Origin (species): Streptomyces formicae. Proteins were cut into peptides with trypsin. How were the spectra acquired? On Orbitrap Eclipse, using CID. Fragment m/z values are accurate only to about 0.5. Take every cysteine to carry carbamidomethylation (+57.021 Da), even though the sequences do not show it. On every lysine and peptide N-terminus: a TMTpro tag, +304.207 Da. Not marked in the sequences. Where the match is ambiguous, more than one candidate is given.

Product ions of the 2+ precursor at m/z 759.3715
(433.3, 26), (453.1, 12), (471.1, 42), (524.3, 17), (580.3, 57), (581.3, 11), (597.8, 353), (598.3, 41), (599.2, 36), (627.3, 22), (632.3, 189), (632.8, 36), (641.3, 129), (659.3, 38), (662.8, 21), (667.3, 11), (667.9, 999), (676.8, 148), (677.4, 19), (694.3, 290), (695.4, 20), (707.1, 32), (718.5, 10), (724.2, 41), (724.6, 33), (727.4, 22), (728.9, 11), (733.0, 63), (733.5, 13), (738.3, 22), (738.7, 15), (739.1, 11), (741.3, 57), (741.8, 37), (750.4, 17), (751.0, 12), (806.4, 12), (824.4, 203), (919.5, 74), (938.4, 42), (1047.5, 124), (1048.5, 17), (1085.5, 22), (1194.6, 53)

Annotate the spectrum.
694.3 = b3, 824.4 = y7, 1047.5 = b6, 919.5 = b5, 580.3 = b2, 1194.6 = b7, 471.1 = y4, 938.4 = y8, 433.3 = b1, 727.4 = y6, 1085.5 = y9, 695.4 = b3 M+1, 677.4 = b3-NH3, 1048.5 = b6 M+1, 806.4 = y7-H2O

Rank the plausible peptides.
QFNPQQM[Oxidation]SAF - 99%

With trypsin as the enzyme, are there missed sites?
Zero missed sites.

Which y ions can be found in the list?
y4, y6, y7, y8 and y9.

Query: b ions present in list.
b1, b2, b3, b5, b6 and b7.

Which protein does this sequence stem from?
Chaperone protein DnaK (dnaK, A0A291QBS4), residues 85 to 94.